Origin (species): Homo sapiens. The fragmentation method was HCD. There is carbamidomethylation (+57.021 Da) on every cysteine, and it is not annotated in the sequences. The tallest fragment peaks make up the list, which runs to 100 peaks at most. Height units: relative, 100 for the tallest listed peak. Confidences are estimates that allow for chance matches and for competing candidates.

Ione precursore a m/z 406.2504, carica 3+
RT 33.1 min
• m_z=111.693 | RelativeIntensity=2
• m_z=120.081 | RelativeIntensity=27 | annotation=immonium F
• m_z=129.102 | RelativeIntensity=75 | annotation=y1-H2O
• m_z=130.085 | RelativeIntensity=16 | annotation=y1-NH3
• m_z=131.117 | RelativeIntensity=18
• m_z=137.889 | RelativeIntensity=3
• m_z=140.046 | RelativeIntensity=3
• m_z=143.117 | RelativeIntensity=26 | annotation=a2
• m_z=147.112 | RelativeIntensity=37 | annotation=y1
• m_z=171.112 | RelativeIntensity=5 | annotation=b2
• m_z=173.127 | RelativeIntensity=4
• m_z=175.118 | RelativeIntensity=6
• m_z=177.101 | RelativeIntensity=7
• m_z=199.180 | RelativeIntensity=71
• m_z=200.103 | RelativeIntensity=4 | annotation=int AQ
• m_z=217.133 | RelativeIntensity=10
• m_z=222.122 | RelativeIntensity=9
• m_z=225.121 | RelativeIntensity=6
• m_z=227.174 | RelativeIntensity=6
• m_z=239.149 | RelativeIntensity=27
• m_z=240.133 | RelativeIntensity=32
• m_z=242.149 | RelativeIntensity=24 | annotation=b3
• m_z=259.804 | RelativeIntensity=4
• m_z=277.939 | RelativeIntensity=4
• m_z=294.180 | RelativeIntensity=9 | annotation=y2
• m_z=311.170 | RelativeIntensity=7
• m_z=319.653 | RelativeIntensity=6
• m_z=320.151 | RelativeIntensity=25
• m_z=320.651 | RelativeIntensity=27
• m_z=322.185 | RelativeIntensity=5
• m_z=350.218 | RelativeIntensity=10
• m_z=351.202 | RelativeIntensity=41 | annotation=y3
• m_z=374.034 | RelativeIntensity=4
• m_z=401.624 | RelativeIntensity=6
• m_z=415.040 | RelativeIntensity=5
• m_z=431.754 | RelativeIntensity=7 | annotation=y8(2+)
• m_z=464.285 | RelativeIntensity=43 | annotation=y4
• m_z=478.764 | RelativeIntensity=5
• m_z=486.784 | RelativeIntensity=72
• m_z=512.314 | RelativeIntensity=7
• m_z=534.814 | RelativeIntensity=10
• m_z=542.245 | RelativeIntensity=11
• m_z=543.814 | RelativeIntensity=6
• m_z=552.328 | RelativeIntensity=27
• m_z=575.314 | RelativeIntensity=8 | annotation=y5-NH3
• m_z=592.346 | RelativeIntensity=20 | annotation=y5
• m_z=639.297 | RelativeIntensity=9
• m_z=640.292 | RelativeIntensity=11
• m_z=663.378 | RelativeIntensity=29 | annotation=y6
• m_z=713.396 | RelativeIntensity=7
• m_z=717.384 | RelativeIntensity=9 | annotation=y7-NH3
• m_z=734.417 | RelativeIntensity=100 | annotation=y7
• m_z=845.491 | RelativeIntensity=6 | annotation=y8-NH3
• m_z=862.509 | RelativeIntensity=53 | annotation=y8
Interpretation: VAAIKAAQLGFK
How sure: 99%
Molecular formula: C57H97N15O14; Monoisotopic mass: 1215.7339 Da; Bond coverage: 10 of 11; Organism: Homo sapiens; Observed mass: 1215.729 Da; Stretches of unproven order: V1-A2